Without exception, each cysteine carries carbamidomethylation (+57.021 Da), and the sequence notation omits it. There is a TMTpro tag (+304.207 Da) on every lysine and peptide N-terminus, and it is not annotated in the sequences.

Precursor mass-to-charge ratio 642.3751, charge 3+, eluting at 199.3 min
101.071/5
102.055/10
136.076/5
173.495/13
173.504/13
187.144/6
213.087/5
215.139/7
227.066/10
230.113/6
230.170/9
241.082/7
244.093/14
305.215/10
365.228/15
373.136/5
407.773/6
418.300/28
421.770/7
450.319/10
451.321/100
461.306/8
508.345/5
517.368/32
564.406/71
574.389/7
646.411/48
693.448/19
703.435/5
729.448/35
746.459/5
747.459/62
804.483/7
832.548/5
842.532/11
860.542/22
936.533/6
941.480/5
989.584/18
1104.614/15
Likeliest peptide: LVETLEDQELK 0.99
Modified residues: only the fixed ones
Monoisotopic mass: 1924.1014 Da
Error: +1.1 ppm
Share of listed intensity explained: 79%
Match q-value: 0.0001
Source protein: Chromosome-associated kinesin KIF4 (Kif4, P33174)
Taxon: Mus musculus
Precursor neutral mass: 1924.103 Da
Order not fixed by the main ion series: none
Matched peaks: 101.071: immonium Q, 102.055: immonium E, 187.144: int(TL-CO), 215.139: int(TL), 244.093: int(DQ), 305.215: cleaved tag, 373.136: int(EDQ), 418.300: b1, 451.321: y1, 517.368: b2, 564.406: y2, 646.411: b3, 693.448: y3, 729.448: b4-H2O, 747.459: b4, 804.483: y4-NH3, 832.548: a5, 842.532: b5-H2O, 860.542: b5, 936.533: y5, 989.584: b6, 1104.614: b7

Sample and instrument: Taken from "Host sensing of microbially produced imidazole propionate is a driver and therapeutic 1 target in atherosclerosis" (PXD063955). The material is from Mus musculus. The enzyme used for digestion was trypsin. Peptides were fragmented with HCD and the spectra were recorded on Orbitrap Fusion.